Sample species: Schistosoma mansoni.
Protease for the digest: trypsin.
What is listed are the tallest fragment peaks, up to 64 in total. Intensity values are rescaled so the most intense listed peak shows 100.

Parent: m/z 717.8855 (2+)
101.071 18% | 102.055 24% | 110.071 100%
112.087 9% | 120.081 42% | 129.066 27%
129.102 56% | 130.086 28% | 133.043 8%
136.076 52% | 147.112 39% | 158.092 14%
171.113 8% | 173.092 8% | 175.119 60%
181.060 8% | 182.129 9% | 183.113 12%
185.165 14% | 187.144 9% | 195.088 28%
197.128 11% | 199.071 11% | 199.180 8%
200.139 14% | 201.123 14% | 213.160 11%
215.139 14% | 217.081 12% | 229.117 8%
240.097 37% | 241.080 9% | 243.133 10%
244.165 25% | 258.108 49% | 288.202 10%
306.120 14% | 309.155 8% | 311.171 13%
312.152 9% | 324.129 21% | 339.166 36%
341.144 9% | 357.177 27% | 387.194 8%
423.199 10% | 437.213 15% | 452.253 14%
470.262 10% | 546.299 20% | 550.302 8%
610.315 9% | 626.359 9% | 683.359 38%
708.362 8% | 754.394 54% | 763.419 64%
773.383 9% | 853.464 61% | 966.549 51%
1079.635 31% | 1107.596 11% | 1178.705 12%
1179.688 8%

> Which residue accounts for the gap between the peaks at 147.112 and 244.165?
The residue matching the gap of 97.053 is proline (P), residue mass 97.053.

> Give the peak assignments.
| m/z | ion |
|---|---|
| 101.07 | immonium Q |
| 102.06 | immonium E |
| 110.07 | immonium H |
| 129.10 | y1-18 |
| 130.09 | y1-17 |
| 147.11 | y1 |
| 195.09 | b2 |
| 244.17 | y2 |
| 306.12 | b3-18 |
| 324.13 | b3 |
| 437.21 | b4 |
| 550.30 | b5 |
| 708.36 | b7 |

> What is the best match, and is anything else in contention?
HGEILSALQQNPK
Estimated confidence: near certain
Likely co-fragmented peptide: EQVLIVAHGNSLR/2 at m/z 718.41, with y1 175.12, b2 258.11, y2 288.20, b3 357.18, b4 470.26, y5 546.30, y6 683.36, y7 754.39, y8 853.46, y9 966.55, y10 1079.64, y11 1178.71